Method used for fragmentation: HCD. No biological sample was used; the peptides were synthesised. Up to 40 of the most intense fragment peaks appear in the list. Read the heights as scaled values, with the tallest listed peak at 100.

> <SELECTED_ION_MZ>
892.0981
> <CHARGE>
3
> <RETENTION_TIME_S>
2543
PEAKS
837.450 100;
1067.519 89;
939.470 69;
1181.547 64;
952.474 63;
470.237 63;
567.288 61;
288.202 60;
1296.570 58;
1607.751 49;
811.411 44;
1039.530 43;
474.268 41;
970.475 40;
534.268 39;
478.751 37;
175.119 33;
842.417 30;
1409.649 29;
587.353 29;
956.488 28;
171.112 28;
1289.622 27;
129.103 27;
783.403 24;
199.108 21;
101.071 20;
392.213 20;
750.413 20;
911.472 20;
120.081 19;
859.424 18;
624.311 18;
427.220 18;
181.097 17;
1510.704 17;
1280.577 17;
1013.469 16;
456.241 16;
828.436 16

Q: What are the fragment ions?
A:
175.119	y1
288.202	y2
474.268	y4
587.353	y5
750.413	y6
837.450	y7
952.474	y8
1181.547	y10
1296.570	y11
1409.649	y12
1510.704	y13
567.288	b5
811.411	b7
939.470	b8
470.237	b8²⁺
1067.519	b9
534.268	b9²⁺
624.311	b11-H2O²⁺
911.472	a8
1039.530	a9
171.112	int(LG)
181.097	int(PT-H2O)
199.108	int(PT)
427.220	int(PTLD)
101.071	immonium Q
120.081	immonium F

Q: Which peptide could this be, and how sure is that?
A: PPTRDPFQQPTLDNDDSYLGELR
Assignment confidence: 99%

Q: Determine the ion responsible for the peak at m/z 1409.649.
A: The annotation at m/z 1409.649 is y12, which stands for the last 12 residues (LDNDDSYLGELR), charge 1+.